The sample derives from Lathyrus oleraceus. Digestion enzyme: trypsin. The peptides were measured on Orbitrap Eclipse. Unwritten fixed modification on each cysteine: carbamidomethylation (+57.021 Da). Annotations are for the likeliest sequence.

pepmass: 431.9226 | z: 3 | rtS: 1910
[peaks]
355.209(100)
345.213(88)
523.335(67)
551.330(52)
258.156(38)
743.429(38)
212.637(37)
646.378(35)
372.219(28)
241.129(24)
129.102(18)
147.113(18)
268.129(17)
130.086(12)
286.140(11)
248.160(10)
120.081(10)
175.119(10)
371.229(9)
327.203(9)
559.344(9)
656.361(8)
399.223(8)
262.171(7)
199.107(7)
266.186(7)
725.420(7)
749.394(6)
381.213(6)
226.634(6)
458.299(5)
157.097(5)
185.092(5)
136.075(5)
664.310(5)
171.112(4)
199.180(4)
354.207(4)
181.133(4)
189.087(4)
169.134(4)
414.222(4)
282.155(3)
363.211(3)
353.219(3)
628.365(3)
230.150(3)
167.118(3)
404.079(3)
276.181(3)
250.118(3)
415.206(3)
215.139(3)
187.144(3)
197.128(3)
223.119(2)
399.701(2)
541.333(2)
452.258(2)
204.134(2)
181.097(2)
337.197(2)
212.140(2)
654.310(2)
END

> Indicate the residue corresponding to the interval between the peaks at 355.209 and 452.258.
Between the peaks lies a gap of 97.049, matching proline (P), for which the residue mass is 97.053.

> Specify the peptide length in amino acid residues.
12 residues in total.

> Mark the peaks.
- 147.113: y1
- 248.160: y2
- 345.213: y3
- 458.299: y4
- 559.344: y5
- 646.378: y6
- 743.429: y7
- 372.219: y7²⁺
- 258.156: b2
- 355.209: b3
- 452.258: b4
- 226.634: b4²⁺
- 551.330: b5
- 129.102: y1-H2O
- 130.086: y1-NH3
- 230.150: y2-H2O
- 327.203: y3-H2O
- 541.333: y5-H2O
- 628.365: y6-H2O
- 725.420: y7-H2O
- 363.211: y7-H2O²⁺
- 241.129: b2-NH3
- 337.197: b3-H2O
- 523.335: a5
- 157.097: int(PS-CO)
- 169.134: int(PV-CO)
- 171.112: int(PT-CO)
- 181.097: int(PT-H2O)
- 185.092: int(PS)
- 187.144: int(TI-CO)
- 189.087: int(ST)
- 197.128: int(PV)
- 199.107: int(PT)
- 215.139: int(TI)
- 268.129: int(PST-H2O)
- 286.140: int(PST)
- 381.213: int(PVPS)
- 399.223: int(PSTI)

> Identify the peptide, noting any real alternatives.
TRPPVPSTIPTK, secure, 99%

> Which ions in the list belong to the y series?
y1, y2, y3, y4, y5, y6 and y7.

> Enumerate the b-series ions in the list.
b2, b3, b4 and b5.

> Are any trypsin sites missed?
Zero.

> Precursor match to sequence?
The computed m/z is 431.9224; the error is therefore +0.6 ppm.